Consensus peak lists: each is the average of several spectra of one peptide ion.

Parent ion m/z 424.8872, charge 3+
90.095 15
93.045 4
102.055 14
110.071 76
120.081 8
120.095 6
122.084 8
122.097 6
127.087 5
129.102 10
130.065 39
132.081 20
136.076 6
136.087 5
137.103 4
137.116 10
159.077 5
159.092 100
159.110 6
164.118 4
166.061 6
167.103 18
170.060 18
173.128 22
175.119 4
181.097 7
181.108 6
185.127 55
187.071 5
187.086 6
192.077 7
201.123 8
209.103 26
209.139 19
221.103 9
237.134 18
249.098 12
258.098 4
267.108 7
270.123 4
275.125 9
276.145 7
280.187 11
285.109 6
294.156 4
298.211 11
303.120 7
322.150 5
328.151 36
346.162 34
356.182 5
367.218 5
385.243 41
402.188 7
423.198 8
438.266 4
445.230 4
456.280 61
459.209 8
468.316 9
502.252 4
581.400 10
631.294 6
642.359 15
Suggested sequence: AHHVGEWASLR[+10.0083]
Match confidence: 99%
Also possible: n/a
Modifications: a heavy SILAC label on R11
Molecular formula: C50[13C]6H83N15[15N]4O15
Organism: Escherichia coli
Fragment assignments:
90.095 15 ?
93.045 4 ?
102.055 14 imm(E)
110.071 76 imm(H)
120.081 8 ?
120.095 6 ?
122.084 8 ?
122.097 6 ?
127.087 5 ?
129.102 10 ?
130.065 39 ?
132.081 20 ?
136.076 6 ?
136.087 5 ?
137.103 4 ?
137.116 10 ?
159.077 5 internal-AS
159.092 100 imm(W)
159.110 6 ?
164.118 4 ?
166.061 6 ?
167.103 18 ?
170.060 18 ?
173.128 22 internal-SL-CO
175.119 4 ?
181.097 7 ?
181.108 6 a2
185.127 55 y1
187.071 5 internal-GE
187.086 6 ?
192.077 7 ?
201.123 8 internal-SL
209.103 26 b2
209.139 19 internal-HV-CO
221.103 9 ?
237.134 18 internal-HV
249.098 12 ?
258.098 4 ?
267.108 7 ?
270.123 4 ?
275.125 9 internal-HH
276.145 7 ?
280.187 11 ?
285.109 6 ?
294.156 4 internal-HVG
298.211 11 y2
303.120 7 ?
322.150 5 ?
328.151 36 b3-H2O
346.162 34 b3
356.182 5 ?
367.218 5 ?
385.243 41 y3
402.188 7 ?
423.198 8 internal-HVGE
438.266 4 y4-H2O
445.230 4 b4
456.280 61 y4
459.209 8 ?
468.316 9 ?
502.252 4 b5
581.400 10 ?
631.294 6 b6
642.359 15 y5

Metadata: organism=Escherichia coli. Frag. method: HCD.